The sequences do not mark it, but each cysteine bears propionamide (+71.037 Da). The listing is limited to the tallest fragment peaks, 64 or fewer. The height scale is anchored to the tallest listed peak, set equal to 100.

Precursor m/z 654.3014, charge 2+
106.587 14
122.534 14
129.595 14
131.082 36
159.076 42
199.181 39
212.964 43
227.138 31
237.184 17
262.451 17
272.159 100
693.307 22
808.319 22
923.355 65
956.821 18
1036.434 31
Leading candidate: SALLDDTKDQDS
Match probability: 0.90
Not ruled out: none found
PTMs: none; Precursor mass error: -0.5 ppm; Explained intensity: 61%; Backbone bonds with an ion: 5 of 11; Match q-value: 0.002; Species: Bos taurus; Termini: one end was not made by the enzyme
Peaks accounted for: 272.16 [b3] | 923.36 [y8] | 159.08 [b2] | 131.08 [a2] | 1036.43 [y9] | 808.32 [y7] | 693.31 [y6]

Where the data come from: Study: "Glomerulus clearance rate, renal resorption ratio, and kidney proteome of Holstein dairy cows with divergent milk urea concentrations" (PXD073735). The sample under study is from Bos taurus. Recorded for this sample: strain: German Holstein; material: kidney cortex and medulla; medium: total mixed ration, 15% crude protein. Proteolytic enzyme: trypsin. For these measurements the instrument was Q Exactive HF.